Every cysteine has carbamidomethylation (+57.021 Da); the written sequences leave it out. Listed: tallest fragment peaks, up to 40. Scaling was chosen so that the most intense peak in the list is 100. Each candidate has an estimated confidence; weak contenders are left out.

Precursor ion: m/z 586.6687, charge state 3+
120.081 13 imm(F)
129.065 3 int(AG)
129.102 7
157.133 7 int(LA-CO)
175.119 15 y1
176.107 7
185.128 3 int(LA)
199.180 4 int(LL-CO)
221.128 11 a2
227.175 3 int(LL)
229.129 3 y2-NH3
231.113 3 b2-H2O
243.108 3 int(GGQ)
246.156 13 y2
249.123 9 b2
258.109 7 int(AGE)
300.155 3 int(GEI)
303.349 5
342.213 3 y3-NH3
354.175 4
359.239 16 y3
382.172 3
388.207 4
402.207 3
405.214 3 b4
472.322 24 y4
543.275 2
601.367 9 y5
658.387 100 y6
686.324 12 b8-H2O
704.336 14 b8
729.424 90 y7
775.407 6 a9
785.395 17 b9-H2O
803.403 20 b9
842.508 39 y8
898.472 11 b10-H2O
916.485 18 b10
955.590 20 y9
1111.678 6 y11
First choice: FTGVGGQGVLLAGEILAR
Probability: 0.99
Next best: nothing close
Chemical formula: C79H132N22O23
Bonds covered: 13 of 17
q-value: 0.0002
Protein match: OorC subunit of 2-oxoglutarate:acceptor oxidoreductase (NAMH_1226, B9L5I1)
Residues: 7-24
Order taken from the database: F1-T2, G3-V4, G5-Q7

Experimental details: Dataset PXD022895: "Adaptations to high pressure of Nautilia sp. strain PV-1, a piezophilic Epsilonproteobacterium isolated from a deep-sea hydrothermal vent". The biological material was derived from Nautilia sp. PV-1. Experimental condition: strain: PV-1; material: cells; genome: NZ_CP026530. Proteolysis: trypsin. MS instrument: Q Exactive HF.